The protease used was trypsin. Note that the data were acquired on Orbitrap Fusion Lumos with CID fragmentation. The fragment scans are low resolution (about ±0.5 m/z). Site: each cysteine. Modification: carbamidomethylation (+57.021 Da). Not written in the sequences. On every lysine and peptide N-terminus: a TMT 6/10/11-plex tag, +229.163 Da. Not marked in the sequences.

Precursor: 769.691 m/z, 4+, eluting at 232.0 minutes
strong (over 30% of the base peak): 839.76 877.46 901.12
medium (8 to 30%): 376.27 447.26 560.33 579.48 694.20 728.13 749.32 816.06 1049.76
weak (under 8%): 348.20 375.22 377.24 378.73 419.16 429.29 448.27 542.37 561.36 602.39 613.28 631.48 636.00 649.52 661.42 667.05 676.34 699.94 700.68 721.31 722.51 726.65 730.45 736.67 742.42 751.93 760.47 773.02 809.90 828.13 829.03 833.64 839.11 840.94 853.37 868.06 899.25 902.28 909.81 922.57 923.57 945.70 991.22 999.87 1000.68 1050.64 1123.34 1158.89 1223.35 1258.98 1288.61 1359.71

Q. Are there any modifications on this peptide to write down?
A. No reportable modification.

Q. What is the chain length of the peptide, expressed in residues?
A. A total of 22 residues.

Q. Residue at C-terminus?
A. K = lysine.

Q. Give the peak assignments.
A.
- 447.26: y2
- 376.27: y1
- 1049.76: b15++
- 579.48: b6++
- 560.33: y3
- 728.13: b9++
- 1123.34: b16++
- 631.48: y4
- 448.27: y2 isotope
- 833.64: b11++
- 991.22: b14-H2O++
- 760.47: y5
- 377.24: y1 isotope
- 561.36: y3 isotope
- 429.29: y2-H2O

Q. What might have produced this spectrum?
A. {"IFNKPVPSLPNMDSVFAEAIAK": "very strong"}

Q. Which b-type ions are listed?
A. b6, b9, b11, b15 and b16.

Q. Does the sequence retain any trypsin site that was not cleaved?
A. Count: 0.

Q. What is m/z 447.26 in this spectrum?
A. m/z 447.26, ion y2, the last 2 residues (AK), charge 1+.

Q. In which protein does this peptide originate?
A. Peroxisomal bifunctional enzyme (Ehhadh, P07896), residues 197 to 218.